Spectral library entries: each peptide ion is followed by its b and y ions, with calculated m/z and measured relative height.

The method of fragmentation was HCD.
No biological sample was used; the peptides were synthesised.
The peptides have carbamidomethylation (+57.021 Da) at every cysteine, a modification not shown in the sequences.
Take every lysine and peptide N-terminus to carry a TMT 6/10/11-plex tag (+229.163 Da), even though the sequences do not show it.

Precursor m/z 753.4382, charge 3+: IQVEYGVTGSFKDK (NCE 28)
343.254[61] b1
376.276[100] y1
424.784[10] y3++
471.313[35] b2
491.303[19] y2
498.318[5] y4++
541.834[13] y5++
570.345[30] y6++
620.869[32] y7++
670.403[8] y8++
698.914[38] y9++
699.424[52] b4
780.445[65] y10++
844.967[41] y11++
848.561[7] y3
862.487[13] b5
884.506[17] b12++
894.501[36] y12++
919.509[13] b6
942.019[78] b13++
958.530[47] y13++
1018.577[11] b7
1139.682[10] y6
1240.730[7] y7

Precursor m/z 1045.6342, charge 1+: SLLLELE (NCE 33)
261.145[2] y2
317.202[30] b1
430.286[63] b2
543.370[100] b3
656.454[66] b4
785.497[96] b5
898.581[31] b6

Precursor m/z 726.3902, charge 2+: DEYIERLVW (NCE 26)
205.097[7] y1
304.166[4] y2
345.197[18] b1
474.240[13] b2
518.269[28] b6++
573.351[14] y4
574.811[18] b7++
624.345[100] b8++
637.303[9] b3
702.393[4] y5
750.387[21] b4
815.477[6] y6
879.430[21] b5
978.541[19] y7
1107.583[27] y8
1247.683[5] b8

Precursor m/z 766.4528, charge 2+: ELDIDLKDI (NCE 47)
359.213[75] b1
472.297[19] b2
473.295[8] y6++
587.324[100] b3
604.387[17] y3
700.408[6] b4
717.471[15] y4
815.435[58] b5
832.498[6] y5
1060.609[2] y7

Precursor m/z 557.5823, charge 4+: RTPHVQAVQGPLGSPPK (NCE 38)
237.168[9] y2++
285.694[46] y3++
340.536[2] b7+++
361.219[3] b4++
376.276[29] y1
386.271[2] b1
410.753[2] b5++
416.245[5] b9+++
435.253[11] b10+++
473.328[66] y2
474.782[16] b6++
510.301[36] b7++
559.835[38] b8++
570.381[35] y3
623.865[28] b9++
640.382[2] y11++
652.375[100] b10++
657.413[7] y4
700.902[5] b11++
714.435[8] y5
757.444[14] b12++
785.954[9] b13++
829.470[3] b14++
1118.663[4] b8